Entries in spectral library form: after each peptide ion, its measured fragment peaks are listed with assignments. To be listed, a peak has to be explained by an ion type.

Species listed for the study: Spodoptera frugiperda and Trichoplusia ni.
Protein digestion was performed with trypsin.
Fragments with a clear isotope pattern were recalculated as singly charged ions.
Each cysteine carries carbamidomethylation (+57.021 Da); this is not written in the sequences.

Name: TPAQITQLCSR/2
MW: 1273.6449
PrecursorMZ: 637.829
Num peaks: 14
169.097 7 internal PA
171.112 8 a2
199.107 24 b2
200.103 10 internal AQ
230.113 8 internal TQ
270.143 8 b3
297.157 15 internal PAQ
398.204 10 b4
422.184 12 y3
764.374 100 y6
860.439 60 y7-NH3
877.450 55 y7
1005.510 49 y8
1076.550 73 y9
Posterior probability: 0.99

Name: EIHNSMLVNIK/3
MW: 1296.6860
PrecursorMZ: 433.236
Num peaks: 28
129.103 11 y1-H2O
130.087 8 y1-NH3
147.113 17 y1
185.165 9 internal LV-CO
200.140 20 internal NI-CO
213.160 8 internal LV
214.119 29 internal VN
215.140 6 a2
228.134 6 internal NI
238.617 3 b4-H2O 2+
242.185 2 y2-H2O
252.110 7 internal HN
260.198 23 y2
327.203 43 internal LVN
339.143 8 internal HNS
357.216 11 y3-NH3
362.184 20 b3-H2O
374.241 38 y3
380.193 12 b3
440.288 2 internal LVNI
473.308 87 y4
476.226 30 b4-H2O
494.235 6 b4
563.257 100 b5-H2O
581.267 32 b5
586.394 71 y5
694.301 15 b6-H2O
712.312 3 b6
Posterior probability: 0.99